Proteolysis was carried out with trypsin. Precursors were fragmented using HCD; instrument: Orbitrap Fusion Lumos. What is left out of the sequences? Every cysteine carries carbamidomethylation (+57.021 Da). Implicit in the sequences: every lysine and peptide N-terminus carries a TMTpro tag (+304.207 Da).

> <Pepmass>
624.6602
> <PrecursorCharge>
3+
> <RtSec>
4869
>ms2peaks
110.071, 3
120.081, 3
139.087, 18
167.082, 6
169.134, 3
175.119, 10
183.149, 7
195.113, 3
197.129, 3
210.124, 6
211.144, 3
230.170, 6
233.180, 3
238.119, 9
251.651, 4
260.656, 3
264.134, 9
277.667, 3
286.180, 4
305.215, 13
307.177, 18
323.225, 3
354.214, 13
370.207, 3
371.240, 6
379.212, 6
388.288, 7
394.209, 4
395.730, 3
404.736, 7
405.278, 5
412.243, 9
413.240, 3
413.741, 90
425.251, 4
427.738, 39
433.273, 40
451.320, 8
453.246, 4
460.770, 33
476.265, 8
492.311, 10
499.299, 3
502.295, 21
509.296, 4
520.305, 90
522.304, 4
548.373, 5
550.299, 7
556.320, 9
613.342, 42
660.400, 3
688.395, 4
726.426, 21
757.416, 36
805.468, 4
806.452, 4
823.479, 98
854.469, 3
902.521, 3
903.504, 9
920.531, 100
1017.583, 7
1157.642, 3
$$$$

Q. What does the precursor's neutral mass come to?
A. 1870.959 Da, obtained as 3 × (m/z − 1.00728).

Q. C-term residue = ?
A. Arginine, written R.

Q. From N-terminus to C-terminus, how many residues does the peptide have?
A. 16 residues long.

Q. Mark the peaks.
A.
* 169.134 = int. PV-28
* 175.119 = y1
* 183.149 = int. PL-28
* 195.113 = int. PP
* 197.129 = int. PV
* 211.144 = int. PL
* 305.215 = tag ion
* 307.177 = y7(2+)
* 354.214 = y3-17
* 371.240 = y3
* 405.278 = a1
* 412.243 = y9(2+)
* 425.251 = y4-17
* 433.273 = b1
* 453.246 = int. PLGGGA
* 460.770 = y10(2+)
* 492.311 = a2
* 499.299 = y5
* 502.295 = b2-18
* 509.296 = y11(2+)
* 520.305 = b2
* 556.320 = y6
* 613.342 = y7
* 660.400 = a4
* 688.395 = b4
* 726.426 = y8
* 757.416 = b5-98
* 806.452 = y9-17
* 823.479 = y9
* 854.469 = b6-98
* 903.504 = y10-17
* 920.531 = y10
* 1017.583 = y11
* 1157.642 = y13-98

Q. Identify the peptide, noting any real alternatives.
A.
1. QSPAS(ph)PPPLGGGAPVR | 0.99